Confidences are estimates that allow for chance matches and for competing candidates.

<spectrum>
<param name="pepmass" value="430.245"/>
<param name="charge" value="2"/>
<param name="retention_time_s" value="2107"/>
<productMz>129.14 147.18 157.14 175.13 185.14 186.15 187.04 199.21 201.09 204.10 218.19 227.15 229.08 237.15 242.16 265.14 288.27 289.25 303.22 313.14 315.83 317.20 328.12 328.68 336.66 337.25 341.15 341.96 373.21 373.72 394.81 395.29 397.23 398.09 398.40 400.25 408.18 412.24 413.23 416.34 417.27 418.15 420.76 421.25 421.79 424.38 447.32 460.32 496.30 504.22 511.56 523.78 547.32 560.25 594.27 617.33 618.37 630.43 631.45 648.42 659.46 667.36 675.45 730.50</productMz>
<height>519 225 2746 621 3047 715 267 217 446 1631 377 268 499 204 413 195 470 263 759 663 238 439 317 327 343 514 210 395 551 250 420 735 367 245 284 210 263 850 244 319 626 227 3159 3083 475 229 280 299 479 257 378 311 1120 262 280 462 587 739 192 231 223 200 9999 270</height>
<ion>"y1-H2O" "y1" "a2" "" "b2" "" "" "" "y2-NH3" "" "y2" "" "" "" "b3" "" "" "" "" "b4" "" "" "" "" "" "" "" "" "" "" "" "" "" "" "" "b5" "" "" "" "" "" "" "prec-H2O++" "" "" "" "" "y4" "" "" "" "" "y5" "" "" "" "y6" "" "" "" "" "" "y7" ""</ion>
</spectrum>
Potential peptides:
- ALGASLEAK | 98%
Chemical formula: C37H66N10O13 | Explained intensity: 51% | Protein match: isoleucine--tRNA ligase (AB1Y20_015614, A0AB34JXM8) | Position in protein: 882-890 | Measured neutral mass: 858.475 Da | Residues the ladder does not order: A1-L2, L6-E7

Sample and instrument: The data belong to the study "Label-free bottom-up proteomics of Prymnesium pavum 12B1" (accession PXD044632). In terms of species, the sample is from Prymnesium parvum. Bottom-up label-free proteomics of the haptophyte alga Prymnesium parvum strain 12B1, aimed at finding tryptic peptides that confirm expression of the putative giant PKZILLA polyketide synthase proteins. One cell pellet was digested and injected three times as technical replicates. Recorded for this sample: strain: 12B1; material: lyophilized cell pellet; extract: tryptic peptides (urea/SDS lysate). The protease used was trypsin. Fragmentation was carried out by CID, with Orbitrap Fusion as the instrument. Fragment masses are of low resolution, good to about 0.5 m/z.